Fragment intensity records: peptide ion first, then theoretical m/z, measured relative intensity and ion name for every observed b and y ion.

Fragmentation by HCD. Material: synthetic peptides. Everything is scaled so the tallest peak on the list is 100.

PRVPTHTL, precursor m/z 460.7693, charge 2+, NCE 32
132.102,"17" "y1"
233.150,"34" "y2"
254.161,"23" "b2"
344.698,"63" "b6^2"
353.230,"9" "b3"
395.222,"78" "b7^2"
551.330,"100" "b5"
688.389,"39" "b6"

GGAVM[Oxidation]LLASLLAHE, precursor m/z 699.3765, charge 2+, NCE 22
148.060,"4" "y1"
186.087,"17" "b3"
285.119,"19" "y2"
285.156,"39" "b4"
356.156,"29" "y3"
432.191,"35" "b5"
469.241,"34" "y4"
483.785,"1" "y9^2"
545.275,"49" "b6"
557.302,"26" "y10^2"
582.325,"20" "y5"
606.836,"38" "y11^2"
625.850,"17" "b13^2"
642.355,"5" "y12^2"
658.359,"59" "b7"
669.357,"64" "y6"
670.866,"2" "y13^2"
729.396,"37" "b8"
740.394,"100" "y7"
816.428,"8" "b9"
853.478,"66" "y8"
929.512,"8" "b10"
966.562,"48" "y9"
1042.597,"9" "b11"
1113.597,"63" "y10"
1212.666,"2" "y11"

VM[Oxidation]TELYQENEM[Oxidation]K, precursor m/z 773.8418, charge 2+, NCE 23
147.113,"5" "y1"
247.111,"57" "b2"
294.148,"9" "y2"
348.159,"16" "b3"
423.191,"6" "y3"
477.201,"27" "b4"
535.745,"1" "y8^2"
537.234,"19" "y4"
590.285,"26" "b5"
650.790,"7" "y10^2"
666.276,"24" "y5"
724.308,"25" "y11^2"
753.349,"16" "b6"
794.335,"37" "y6"
881.407,"10" "b7"
957.398,"68" "y7"
1010.450,"8" "b8"
1070.482,"40" "y8"
1124.493,"3" "b9"
1199.525,"22" "y9"
1253.535,"5" "b10"
1300.573,"100" "y10"
1400.571,"4" "b11"

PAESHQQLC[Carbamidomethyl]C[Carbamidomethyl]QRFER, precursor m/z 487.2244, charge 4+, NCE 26
169.097,"9" "b2"
175.119,"3" "y1"
261.619,"3" "b5^2"
325.648,"13" "b6^2"
389.678,"6" "b7^2"
448.214,"2" "y6^2"
475.556,"6" "y10^3"
521.242,"9" "y11^3"
522.231,"9" "b5"
528.229,"14" "y7^2"
550.253,"16" "y12^3"
584.771,"23" "y8^2"
593.267,"17" "y13^3"
607.331,"6" "y4"
616.946,"100" "y14^3"
648.800,"25" "y9^2"
712.830,"21" "y10^2"
824.875,"3" "y12^2"

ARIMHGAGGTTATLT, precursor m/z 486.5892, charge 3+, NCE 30
120.066,"72" "y1"
228.146,"4" "b2"
233.150,"32" "y2"
305.168,"16" "b5^2"
333.679,"34" "b6^2"
341.230,"4" "b3"
369.197,"22" "b7^2"
397.708,"14" "b8^2"
426.219,"32" "b9^2"
472.270,"22" "b4"
476.743,"65" "b10^2"
527.267,"100" "b11^2"
562.785,"91" "b12^2"
609.329,"32" "b5"
613.309,"61" "b13^2"
666.350,"7" "b6"
669.851,"4" "b14^2"
737.388,"13" "b7"
794.409,"5" "b8"
851.430,"7" "b9"
952.478,"8" "b10"
1053.526,"3" "b11"
1124.563,"6" "b12"
1225.611,"2" "b13"

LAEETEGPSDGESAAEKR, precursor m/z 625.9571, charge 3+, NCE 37
175.119,"42" "y1"
185.128,"81" "b2"
252.150,"4" "y4^2"
303.214,"41" "y2"
314.171,"24" "b3"
331.185,"10" "y6^2"
424.217,"12" "y8^2"
432.257,"17" "y3"
481.731,"13" "y9^2"
503.294,"30" "y4"
525.247,"10" "y10^2"
573.773,"59" "y11^2"
574.331,"12" "y5"
602.284,"82" "y12^2"
661.363,"75" "y6"
666.805,"12" "y13^2"
717.329,"21" "y14^2"
781.850,"5" "y15^2"
790.405,"23" "y7"
846.371,"4" "y16^2"
847.427,"100" "y8"
881.890,"6" "y17^2"
962.454,"60" "y9"
1049.486,"51" "y10"
1146.539,"38" "y11"
1203.560,"52" "y12"
1332.603,"10" "y13"

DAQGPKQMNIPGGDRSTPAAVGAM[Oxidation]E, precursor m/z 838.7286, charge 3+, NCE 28
148.060,"13" "y1"
295.096,"96" "y2"
366.133,"13" "y3"
423.154,"45" "y4"
485.724,"16" "b9^2"
522.223,"28" "y5"
542.266,"22" "b10^2"
593.260,"11" "y6"
716.330,"13" "y15^2"
725.358,"18" "b7"
829.894,"58" "y17^2"
877.418,"36" "b17^2"
961.463,"30" "b19^2"
970.441,"18" "b9"
996.981,"99" "b20^2"
1046.516,"100" "b21^2"
1075.026,"51" "b22^2"
1083.525,"29" "b10"
1110.545,"62" "b23^2"